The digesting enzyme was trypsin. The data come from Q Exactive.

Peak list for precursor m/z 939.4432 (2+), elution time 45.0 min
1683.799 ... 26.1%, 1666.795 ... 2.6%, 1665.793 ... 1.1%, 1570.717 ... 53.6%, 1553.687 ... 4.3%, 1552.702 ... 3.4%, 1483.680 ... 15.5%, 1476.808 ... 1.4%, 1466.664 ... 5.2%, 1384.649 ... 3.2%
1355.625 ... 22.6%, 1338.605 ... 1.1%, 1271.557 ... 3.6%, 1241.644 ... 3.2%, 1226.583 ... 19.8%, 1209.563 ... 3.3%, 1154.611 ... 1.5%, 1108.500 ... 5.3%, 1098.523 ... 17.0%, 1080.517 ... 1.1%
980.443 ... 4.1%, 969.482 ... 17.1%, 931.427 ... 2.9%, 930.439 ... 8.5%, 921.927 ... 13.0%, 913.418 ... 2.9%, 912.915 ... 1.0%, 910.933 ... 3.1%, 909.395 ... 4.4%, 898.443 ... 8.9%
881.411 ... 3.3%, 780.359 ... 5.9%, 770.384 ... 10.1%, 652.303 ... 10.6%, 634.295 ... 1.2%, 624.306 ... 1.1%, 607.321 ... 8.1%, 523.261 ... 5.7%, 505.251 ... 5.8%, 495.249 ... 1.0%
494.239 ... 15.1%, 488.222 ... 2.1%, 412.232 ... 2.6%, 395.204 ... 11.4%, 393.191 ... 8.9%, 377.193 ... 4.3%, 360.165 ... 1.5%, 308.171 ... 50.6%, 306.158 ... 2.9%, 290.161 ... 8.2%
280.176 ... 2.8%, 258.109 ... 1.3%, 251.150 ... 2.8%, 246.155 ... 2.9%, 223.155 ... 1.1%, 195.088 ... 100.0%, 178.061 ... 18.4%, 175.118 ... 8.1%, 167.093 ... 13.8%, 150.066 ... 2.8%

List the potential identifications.
GHLSQEQEAQYLTSMR - 99%

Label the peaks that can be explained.
167.093: a2
175.118: y1
195.088: b2
223.155: int(HL-CO)
251.150: int(HL)
258.109: int(QE)
280.176: a3
290.161: b3-H2O
306.158: y2
308.171: b3
377.193: b4-H2O
393.191: y3
395.204: b4
494.239: y4
505.251: b5-H2O
523.261: b5
607.321: y5
624.306: a6
634.295: b6-H2O
652.303: b6
770.384: y6
780.359: b7
881.411: y7-NH3
898.443: y7
910.933: y15^2
930.439: precursor-H2O^2
969.482: y8
980.443: b9
1080.517: y9-H2O
1098.523: y9
1108.500: b10
1209.563: y10-NH3
1226.583: y10
1271.557: b11
1338.605: y11-NH3
1355.625: y11
1384.649: b12
1466.664: y12-NH3
1483.680: y12
1552.702: y13-H2O
1553.687: y13-NH3
1570.717: y13
1665.793: y14-H2O
1683.799: y14

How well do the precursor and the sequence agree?
Since the calculated m/z is 939.4442, the error works out to -1.0 ppm.